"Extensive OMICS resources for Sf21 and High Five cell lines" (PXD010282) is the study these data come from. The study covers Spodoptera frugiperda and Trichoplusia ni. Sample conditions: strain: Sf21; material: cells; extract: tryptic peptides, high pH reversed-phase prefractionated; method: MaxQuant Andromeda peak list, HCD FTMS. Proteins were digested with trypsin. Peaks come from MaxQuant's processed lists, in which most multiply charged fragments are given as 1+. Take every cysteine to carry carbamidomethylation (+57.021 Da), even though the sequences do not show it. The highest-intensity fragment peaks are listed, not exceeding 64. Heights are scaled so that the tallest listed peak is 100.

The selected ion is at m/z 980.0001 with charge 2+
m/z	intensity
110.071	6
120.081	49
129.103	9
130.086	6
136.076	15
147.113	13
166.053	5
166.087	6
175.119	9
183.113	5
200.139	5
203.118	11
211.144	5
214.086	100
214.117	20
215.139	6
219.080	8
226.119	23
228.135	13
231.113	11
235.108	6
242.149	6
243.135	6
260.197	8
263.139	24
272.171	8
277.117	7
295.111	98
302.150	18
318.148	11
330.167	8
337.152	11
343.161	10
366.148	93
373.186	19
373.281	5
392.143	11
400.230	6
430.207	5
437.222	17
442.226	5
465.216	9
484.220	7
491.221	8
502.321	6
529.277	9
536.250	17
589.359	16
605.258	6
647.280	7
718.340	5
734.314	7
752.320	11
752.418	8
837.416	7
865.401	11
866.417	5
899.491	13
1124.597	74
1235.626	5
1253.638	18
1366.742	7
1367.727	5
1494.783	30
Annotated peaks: 120.081 imm F, 129.103 y1-H2O, 130.086 y1-NH3, 136.076 imm Y, 147.113 y1, 215.139 internal LE-CO, 219.080 internal M[+15.9949]A, 226.119 internal PQ, 228.135 internal AVG, 231.113 b2-CH4SO, 242.149 internal GAL, 243.135 internal LE, 260.197 y2, 295.111 b2, 302.150 b3-CH4SO, 318.148 internal M[+15.9949]AV, 330.167 internal SEL, 366.148 b3, 373.186 internal PQF, 373.281 y3, 437.222 a4, 465.216 b4, 502.321 y4, 529.277 b6-CH4SO, 536.250 internal PQFY, 589.359 y5, 752.320 internal PQFYSE, 752.418 y6, 899.491 y7, 1124.597 y9, 1235.626 y10-H2O, 1253.638 y10, 1494.783 y13
Possible peptides:
1) FM[+15.9949]AVGALEPQFYSELLK (prob. 99%)
PTMs: oxidation on M2
Molecular formula: C92H139N19O26S
Precursor mass error: -0.1 ppm
Cleavages seen: 12 of 16